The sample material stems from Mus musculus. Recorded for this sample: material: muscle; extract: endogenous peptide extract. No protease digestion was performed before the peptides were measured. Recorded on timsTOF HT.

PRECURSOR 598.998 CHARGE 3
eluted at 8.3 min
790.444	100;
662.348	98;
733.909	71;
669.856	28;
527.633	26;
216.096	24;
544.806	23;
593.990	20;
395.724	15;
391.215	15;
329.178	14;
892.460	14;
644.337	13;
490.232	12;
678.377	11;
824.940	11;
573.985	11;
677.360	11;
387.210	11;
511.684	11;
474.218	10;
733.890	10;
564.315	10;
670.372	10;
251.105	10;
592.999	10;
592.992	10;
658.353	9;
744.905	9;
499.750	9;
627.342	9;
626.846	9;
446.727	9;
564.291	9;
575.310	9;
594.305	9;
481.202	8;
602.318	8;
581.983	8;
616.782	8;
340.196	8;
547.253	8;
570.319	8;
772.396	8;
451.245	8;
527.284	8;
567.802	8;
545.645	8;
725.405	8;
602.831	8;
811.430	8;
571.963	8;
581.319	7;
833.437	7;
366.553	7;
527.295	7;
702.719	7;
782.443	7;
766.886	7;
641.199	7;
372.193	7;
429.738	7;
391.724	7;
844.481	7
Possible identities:
1. SQIKSYGQLKSGGSQVK: 99%
Chemical formula: C77H131N23O26; Calculated mass: 1793.9636 Da; Intensity explained: 54%; Bond coverage: 9 of 16; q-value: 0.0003; Measured neutral mass: 1793.972 Da; Order not shown by the fragments: S1-Q2, S5-Y6, G7-Q8, G12-V16
Peak labels: {"216.096": "b2", "251.105": "int SY", "329.178": "b3", "387.210": "y8-NH3++", "395.724": "y8++", "446.727": "b8++", "527.284": "b5-NH3", "527.295": "y15+++", "544.806": "y11++", "575.310": "y6", "592.992": "precursor-H2O+++", "602.318": "b11-NH3++", "644.337": "y7-H2O", "662.348": "y7", "669.856": "y13++", "733.909": "y14++", "766.886": "b15-NH3++", "790.444": "y8", "824.940": "b16++", "892.460": "b8"}